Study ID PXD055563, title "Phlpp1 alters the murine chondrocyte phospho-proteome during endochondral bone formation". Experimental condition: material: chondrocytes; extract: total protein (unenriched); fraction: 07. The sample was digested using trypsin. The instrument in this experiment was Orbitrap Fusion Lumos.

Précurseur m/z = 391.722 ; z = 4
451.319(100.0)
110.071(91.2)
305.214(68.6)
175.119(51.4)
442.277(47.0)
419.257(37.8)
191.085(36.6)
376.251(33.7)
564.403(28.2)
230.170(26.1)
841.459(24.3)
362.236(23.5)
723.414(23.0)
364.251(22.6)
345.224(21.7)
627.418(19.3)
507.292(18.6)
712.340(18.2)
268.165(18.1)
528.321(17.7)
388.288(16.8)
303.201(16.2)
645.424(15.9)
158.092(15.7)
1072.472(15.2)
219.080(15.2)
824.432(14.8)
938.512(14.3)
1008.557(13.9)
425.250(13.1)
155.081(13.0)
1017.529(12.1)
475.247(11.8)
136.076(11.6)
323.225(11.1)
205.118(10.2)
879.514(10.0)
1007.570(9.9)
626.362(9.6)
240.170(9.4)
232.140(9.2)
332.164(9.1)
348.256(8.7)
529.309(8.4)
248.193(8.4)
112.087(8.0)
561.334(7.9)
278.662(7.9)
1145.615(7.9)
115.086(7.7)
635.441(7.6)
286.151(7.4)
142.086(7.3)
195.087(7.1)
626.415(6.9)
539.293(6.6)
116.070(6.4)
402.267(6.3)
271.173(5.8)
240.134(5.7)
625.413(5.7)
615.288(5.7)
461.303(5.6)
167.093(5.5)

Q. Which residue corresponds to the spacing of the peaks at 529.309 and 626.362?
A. A difference of 97.053 is observed; it matches proline (P), residue mass 97.053.

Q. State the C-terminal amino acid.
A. The residue is arginine (R).

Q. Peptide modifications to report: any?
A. Yes, this peptide has a TMTpro tag on the N-terminus.

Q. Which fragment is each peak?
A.
- y1 +R, 175.119
- y3 +GL, 345.224
- y4 +P, 442.277
- y5 +S, 529.309
- y6 +P, 626.362
- y7 +P, 723.414
- y8 +R, 879.514
- y9 +E, 1008.557
- y10 +H, 1145.615
- b1 +[TMTpro]-G, 362.236
- b2 +G, 419.257
- b3^2 +H, 278.662
- b5 +ER, 841.459
- b6 +P, 938.512
- y1-NH3, 158.092
- y2-NH3, 271.173
- y4-NH3, 425.250
- b5-NH3, 824.432
- a3, 528.321
- int(PGL), 268.165
- Imm-H, 110.071
- Imm-R-NH3, 112.087
- cleaved tag, 305.214

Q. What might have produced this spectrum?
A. [TMTpro]-GGHERPPSPGLR - secure

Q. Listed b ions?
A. b1, b2, b3, b5 and b6.

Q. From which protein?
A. Pleckstrin homology-like domain family B member 1 (Phldb1, Q6PDH0), residues 318 to 329.